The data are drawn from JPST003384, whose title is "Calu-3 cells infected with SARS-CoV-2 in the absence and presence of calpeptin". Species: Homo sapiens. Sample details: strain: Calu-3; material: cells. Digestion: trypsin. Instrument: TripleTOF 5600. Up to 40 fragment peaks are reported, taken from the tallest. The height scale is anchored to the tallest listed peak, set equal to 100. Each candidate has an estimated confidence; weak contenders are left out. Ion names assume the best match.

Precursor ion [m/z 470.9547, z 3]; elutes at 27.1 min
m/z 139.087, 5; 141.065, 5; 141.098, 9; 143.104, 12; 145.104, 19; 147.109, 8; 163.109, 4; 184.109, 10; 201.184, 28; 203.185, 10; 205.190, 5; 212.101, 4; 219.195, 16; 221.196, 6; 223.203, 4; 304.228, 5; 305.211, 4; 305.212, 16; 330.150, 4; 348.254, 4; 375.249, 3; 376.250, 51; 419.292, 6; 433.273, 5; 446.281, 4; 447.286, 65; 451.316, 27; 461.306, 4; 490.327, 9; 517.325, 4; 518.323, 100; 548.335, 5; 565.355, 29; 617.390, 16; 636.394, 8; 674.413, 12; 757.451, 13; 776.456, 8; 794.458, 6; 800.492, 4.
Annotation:
y1	451.316
y2	565.355
y3	636.394
y5	794.458
b1	376.250
b2	447.286
b3	518.323
b4	617.390
b5	674.413
y2-NH3	548.335
y5-H2O	776.456
b6-H2O	757.451
a1	348.254
a2	419.292
a3	490.327
whole tag	305.211
Plausible peptides:
1. [+304.2054]-AAAVGTANK[+304.2054] (firm)
Calculated mass: 1409.8452 Da
Bonds covered: 8 of 8
From protein: Vinculin (VCL, P18206)
Location: 647-655
Protein's organism: Homo sapiens
Precursor neutral mass: 1409.842 Da